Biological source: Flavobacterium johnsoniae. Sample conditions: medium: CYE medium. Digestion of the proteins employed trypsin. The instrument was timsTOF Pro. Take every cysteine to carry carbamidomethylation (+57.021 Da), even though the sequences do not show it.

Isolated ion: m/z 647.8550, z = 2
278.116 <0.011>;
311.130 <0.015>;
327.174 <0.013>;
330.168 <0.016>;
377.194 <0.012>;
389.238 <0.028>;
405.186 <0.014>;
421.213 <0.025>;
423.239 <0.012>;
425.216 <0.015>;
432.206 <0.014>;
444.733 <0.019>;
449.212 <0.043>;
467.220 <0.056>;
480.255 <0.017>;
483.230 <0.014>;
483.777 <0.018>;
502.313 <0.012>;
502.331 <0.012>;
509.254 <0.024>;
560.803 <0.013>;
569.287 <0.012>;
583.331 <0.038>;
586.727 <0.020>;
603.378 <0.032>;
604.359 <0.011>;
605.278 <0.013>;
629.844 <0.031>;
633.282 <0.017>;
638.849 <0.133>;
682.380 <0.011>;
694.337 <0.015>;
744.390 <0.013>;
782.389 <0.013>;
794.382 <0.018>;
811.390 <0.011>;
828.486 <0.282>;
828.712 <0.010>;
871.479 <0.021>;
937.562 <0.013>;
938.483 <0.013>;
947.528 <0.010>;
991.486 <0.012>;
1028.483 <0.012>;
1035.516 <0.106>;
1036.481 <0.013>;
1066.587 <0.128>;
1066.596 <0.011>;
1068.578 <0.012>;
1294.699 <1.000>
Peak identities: 330.168 [b3]; 389.238 [y3]; 444.733 [b8-H2O++]; 449.212 [b4-H2O]; 467.220 [b4]; 502.331 [y4]; 509.254 [b9-H2O++]; 583.331 [y10++]; 603.378 [y5]; 638.849 [parent-H2O++]; 682.380 [internal PQTIEL]; 828.486 [y7]; 947.528 [y8-H2O]; 1035.516 [b9]; 1066.587 [y9]; 1294.699 [parent]
Top hit: EVTHPQTIELK 99%
PTMs: none; Molecular formula: C57H95N15O19; Monoisotopic mass: 1293.6929 Da; Precursor mass error: +2.0 ppm; Share of listed intensity explained: 80%; Measured neutral mass: 1293.695 Da; Stretches of unproven order: P5-Q6, L10-K11